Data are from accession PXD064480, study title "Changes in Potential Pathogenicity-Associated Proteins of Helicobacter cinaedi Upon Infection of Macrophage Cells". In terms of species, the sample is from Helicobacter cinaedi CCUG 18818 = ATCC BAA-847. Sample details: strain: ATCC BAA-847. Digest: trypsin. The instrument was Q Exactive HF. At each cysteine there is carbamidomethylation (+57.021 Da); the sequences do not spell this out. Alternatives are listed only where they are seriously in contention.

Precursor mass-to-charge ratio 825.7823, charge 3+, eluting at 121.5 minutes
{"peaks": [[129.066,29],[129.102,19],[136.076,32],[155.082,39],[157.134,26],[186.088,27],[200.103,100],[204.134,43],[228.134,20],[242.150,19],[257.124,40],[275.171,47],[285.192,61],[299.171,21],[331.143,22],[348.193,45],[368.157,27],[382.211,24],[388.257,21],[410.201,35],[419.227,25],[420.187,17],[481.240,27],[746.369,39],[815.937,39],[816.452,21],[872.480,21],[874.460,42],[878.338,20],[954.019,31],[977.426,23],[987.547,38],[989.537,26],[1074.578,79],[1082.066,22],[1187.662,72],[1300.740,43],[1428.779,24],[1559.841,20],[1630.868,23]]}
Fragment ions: 204.134: y2 +GK, 275.171: y3 +A, 388.257: y4 +L, 746.369: y7 +NDE, 874.460: y8 +K, 987.547: y9 +L, 1074.578: y10 +S, 1187.662: y11 +L, 1300.740: y12 +I, 1559.841: y14 +MQ, 1630.868: y15 +A, 815.937: y15(2+), 872.480: y16(2+) +L, 954.019: y17(2+) +Y, 989.537: y18(2+) +A, 1082.066: y20(2+) +NA, 129.066: b2 +AG, 200.103: b3 +A, 129.102: y1-18, 410.201: b5-17, 481.240: b6-17, 186.088: internal-NA, 228.134: internal-IN, 242.150: internal-QI, 257.124: internal-NAA, 299.171: internal-AIN, 331.143: internal-AMQ, 348.193: internal-AYL, 419.227: internal-AAYL, 420.187: internal-NAAY, 136.076: immonium Y
Proposed peptide: AGAINAAYLAMQILSLKNDELAGK (confidence 0.99)
Modifications: none; Formula: C109H183N29O34S; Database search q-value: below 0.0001; Protein's organism: Helicobacter cinaedi; Measured neutral mass: 2474.325 Da; Order not fixed by the main ion series: A1-G2, N5-A6, M11-Q12, N18-E20, G23-K24